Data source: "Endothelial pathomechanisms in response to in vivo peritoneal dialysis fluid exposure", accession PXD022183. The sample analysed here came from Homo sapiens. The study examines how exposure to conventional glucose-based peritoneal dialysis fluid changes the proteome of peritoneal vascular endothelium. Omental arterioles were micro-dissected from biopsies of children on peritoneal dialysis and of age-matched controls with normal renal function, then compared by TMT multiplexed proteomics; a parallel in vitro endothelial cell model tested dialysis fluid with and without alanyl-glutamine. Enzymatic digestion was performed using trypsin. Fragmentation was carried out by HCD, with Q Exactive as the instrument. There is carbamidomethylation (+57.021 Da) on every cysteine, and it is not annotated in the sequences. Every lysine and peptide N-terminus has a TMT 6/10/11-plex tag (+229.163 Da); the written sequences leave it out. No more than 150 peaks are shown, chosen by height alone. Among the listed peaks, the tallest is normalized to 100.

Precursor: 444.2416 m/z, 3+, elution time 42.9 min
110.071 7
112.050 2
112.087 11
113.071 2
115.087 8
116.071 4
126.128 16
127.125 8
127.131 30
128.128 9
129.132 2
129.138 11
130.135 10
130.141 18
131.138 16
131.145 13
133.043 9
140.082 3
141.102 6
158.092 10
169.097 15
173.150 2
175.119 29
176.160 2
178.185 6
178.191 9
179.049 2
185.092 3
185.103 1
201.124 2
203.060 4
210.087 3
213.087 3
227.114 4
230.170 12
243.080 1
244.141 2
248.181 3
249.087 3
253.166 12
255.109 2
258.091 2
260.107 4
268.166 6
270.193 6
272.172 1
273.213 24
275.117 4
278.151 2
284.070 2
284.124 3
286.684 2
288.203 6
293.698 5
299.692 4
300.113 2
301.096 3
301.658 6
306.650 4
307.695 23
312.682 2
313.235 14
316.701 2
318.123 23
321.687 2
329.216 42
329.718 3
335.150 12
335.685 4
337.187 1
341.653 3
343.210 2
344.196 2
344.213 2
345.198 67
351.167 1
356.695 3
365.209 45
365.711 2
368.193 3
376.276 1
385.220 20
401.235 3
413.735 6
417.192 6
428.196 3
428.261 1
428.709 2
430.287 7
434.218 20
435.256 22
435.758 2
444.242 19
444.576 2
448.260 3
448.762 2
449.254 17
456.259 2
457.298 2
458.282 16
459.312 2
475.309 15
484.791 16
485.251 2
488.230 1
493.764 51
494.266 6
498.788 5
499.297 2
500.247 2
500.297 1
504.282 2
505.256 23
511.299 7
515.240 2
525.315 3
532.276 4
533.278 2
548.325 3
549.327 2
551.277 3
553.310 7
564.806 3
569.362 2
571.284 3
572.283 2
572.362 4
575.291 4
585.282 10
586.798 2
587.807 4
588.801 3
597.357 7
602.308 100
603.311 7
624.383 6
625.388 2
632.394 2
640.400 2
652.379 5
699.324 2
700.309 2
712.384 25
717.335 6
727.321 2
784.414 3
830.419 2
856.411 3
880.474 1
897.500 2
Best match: DLRDPAVCR - 0.99
Chemical formula: C52[13C]4H96N17[15N]O17S
Observed mass: 1329.703 Da
Peaks accounted for:
602.308  y5
345.198  b1
493.764  y8^2
365.209  b4^2
127.131  tag reporter
175.119  y1
712.384  b4-NH3
318.123  y2-NH3
505.256  y4
307.695  b3^2
385.220  internal LRD
434.218  y3
444.242  precursor^3
130.141  tag reporter
449.254  b6^2
131.138  tag reporter
126.128  tag reporter
458.282  b2
169.097  internal PA
131.145  tag reporter
335.150  y2
230.170  tag ion
129.138  tag reporter
112.087  imm R-NH3
130.135  tag reporter
585.282  y5-NH3
158.092  y1-NH3
133.043  imm C(cam)
128.128  tag reporter
127.125  tag reporter
430.287  a2
597.357  b3-NH3
603.311  y5+i
417.192  y3-NH3
494.266  y8^2+i
717.335  y6
268.166  internal PAV
270.193  internal LR
301.658  y5^2
413.735  b5^2
141.102  internal PA-CO
498.788  b7^2
260.107  internal VC
356.695  b4-NH3^2
856.411  y7-NH3
428.196  internal PAVC
213.087  internal DP
185.092  internal DP-CO
284.124  internal DPA
897.500  b6
485.251  y8-NH3^2
428.709  y7-NH3^2
699.324  y6-H2O
700.309  y6-NH3
365.711  b4^2+i
129.132  tag reporter
444.576  precursor^3+i
488.230  y4-NH3
880.474  b6-NH3